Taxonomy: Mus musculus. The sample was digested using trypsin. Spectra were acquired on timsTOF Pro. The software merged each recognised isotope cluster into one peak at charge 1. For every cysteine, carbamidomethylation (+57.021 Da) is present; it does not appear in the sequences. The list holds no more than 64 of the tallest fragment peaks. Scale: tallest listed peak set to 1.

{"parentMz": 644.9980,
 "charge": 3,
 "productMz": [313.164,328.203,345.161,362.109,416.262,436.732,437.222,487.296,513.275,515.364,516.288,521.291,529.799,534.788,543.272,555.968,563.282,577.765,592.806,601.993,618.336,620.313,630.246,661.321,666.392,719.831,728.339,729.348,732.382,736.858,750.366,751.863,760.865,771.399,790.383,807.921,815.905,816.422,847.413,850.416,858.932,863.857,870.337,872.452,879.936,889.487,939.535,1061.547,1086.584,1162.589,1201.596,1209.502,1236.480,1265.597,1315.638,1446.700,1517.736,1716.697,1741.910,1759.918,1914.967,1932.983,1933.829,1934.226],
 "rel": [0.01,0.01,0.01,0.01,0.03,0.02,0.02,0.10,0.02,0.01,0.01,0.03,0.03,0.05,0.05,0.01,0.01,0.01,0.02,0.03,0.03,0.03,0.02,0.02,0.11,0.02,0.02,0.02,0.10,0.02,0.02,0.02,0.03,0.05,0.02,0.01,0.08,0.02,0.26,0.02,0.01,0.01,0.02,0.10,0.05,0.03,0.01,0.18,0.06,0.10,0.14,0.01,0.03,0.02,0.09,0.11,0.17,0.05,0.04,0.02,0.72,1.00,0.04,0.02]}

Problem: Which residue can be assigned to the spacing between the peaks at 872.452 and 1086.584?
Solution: Here the gap is 214.132, a match for lysine (K) with hydroxyisobutyrylation with its residue mass of 214.132.

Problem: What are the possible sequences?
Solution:
* RETGVDLTK(hib)DNMALQR [90%]

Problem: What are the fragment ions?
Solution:
y3: 416.262
y4: 487.296
y5: 618.336
y6: 732.382
y7: 847.413
y8: 1061.547
y9: 1162.589
b7: 771.399
b8: 872.452
b8++: 436.732
b9: 1086.584
b10: 1201.596
b11: 1315.638
b12: 1446.700
b13: 1517.736
b14++: 815.905
b15++: 879.936
b9-H2O++: 534.788
b13-H2O++: 750.366
parent: 1932.983

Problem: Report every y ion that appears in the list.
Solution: y3, y4, y5, y6, y7, y8 and y9.

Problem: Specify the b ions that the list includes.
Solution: b7, b8, b9, b10, b11, b12, b13, b14 and b15.